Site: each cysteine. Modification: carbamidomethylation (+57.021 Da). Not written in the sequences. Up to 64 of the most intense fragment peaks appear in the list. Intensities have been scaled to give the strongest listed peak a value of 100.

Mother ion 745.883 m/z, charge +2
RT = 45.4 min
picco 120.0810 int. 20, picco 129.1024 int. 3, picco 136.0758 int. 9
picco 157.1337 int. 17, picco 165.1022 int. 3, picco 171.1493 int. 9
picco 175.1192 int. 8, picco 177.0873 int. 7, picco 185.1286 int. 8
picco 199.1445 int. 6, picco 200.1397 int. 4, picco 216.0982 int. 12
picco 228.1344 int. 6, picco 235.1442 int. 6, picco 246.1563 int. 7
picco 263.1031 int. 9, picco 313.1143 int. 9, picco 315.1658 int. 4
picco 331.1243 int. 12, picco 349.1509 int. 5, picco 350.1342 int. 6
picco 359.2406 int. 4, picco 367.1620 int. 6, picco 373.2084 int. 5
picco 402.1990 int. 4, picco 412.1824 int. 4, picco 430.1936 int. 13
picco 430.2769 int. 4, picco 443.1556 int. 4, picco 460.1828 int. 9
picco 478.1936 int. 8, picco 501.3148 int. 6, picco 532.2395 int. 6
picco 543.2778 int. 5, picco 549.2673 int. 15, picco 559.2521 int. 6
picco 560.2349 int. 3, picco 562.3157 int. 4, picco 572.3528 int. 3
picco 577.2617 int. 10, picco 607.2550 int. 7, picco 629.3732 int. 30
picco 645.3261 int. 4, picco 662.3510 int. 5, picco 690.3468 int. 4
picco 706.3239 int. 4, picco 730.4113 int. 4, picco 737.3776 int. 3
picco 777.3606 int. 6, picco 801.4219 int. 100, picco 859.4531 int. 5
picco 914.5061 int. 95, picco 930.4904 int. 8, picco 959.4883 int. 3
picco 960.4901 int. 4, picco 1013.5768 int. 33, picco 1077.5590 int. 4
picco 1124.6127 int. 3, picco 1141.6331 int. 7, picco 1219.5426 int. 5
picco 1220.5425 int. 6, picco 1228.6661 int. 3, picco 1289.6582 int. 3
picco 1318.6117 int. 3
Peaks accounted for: 175.1192 (y(1)); 246.1563 (y(2)); 359.2406 (y(3)); 430.2769 (y(4)); 501.3148 (y(5)); 572.3528 (y(6)); 629.3732 (y(7)); 801.4219 (y(9)); 914.5061 (y(10)); 1013.5768 (y(11)); 1141.6331 (y(12)); 1228.6661 (y(13)); 263.1031 (b(2)); 350.1342 (b(3)); 478.1936 (b(4)); 577.2617 (b(5)); 690.3468 (b(6)); 1124.6127 (y(12)-NH3); 562.3157 (y(12)-H2O 2+); 460.1828 (b(4)-H2O); 559.2521 (b(5)-H2O); 560.2349 (b(5)-NH3); 549.2673 (a(5)); 662.3510 (a(6)); 737.3776 (p-NH3 2+); 157.1337 (internal AI-CO); 185.1286 (internal AI); 200.1397 (internal QV-CO); 216.0982 (internal SQ); 228.1344 (internal QV); 313.1143 (internal N[+0.9840]SQ-H2O); 315.1658 (internal SQV); 331.1243 (internal N[+0.9840]SQ); 430.1936 (internal N[+0.9840]SQV); 120.0810 (imm. F)
Plausible peptides:
1. FN[+0.9840]SQVLGDGAAAIAR (98%)
Formula: C64H103N19O22
Calculated mass: 1489.7525 Da
Matched intensity: 76%
From protein: Probable cytosol aminopeptidase (pepA, P73971)

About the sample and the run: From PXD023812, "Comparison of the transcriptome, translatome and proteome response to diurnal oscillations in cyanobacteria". Taxon: Synechocystis sp. PCC 6803 substr. GT-I. The sample: strain: PCC 6803 substrain GT-I; material: cells; medium: BG-11; setting: turbidostat photobioreactor, artificial day-night light regime, 7% CO2. Peptides were produced with trypsin as the protease. Fragmentation was carried out by HCD, with Q Exactive HF as the instrument.